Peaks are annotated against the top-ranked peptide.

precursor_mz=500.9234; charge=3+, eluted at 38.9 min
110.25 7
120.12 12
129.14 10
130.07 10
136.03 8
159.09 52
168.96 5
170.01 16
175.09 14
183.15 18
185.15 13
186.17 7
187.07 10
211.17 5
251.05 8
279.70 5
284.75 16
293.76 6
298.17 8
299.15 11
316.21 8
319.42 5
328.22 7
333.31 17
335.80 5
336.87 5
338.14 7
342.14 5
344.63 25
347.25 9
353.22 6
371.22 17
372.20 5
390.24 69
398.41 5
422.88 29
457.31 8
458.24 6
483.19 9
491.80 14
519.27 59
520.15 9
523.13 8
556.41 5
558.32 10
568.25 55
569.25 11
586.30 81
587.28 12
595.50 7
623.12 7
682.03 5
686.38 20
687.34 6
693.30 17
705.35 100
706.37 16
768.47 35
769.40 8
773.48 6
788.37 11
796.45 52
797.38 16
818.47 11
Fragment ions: 175.09 y(1)+, 390.24 y(4)+, 519.27 y(5)+, 705.35 y(6)+, 818.47 y(7)+, 371.22 b(3)+, 586.30 b(5)+, 293.76 b(5)++, 342.14 b(6)++, 796.45 b(7)+, 491.80 b(8)++, 556.41 b(9)++, 316.21 y(3)-NH3+, 568.25 b(5)-H2O+, 129.14 a(1)+, 558.32 a(5)+, 333.31 y(3)+ or b(6)-H2O++, 159.09 imm(W), 520.15 y(5)+ iso1, 587.28 b(5)+ iso1, 706.37 y(6)+ iso1, 797.38 b(7)+ iso1
Matches: {"RVDQSPIWEGSAR": "high, 99%"}
Formula: C64H101N21O21
Intensity explained: 60%
Backbone bonds with an ion: 7 of 12
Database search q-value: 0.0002
Protein: DUF4136 domain-containing protein (HKX05_09500, A0A147INW2)
Protein positions: 154-166
Order not shown by the fragments: R1-D3, Q4-S5, G10-A12

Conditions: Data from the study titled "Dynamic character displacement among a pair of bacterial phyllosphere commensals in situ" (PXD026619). Organisms in this study: Rhizobium sp. Leaf68 and Sphingomonas sp. Leaf257. Proteins were digested with trypsin. Peptides were fragmented with HCD and the spectra were recorded on Orbitrap Fusion. MS2 resolution: low (0.5 m/z tolerance).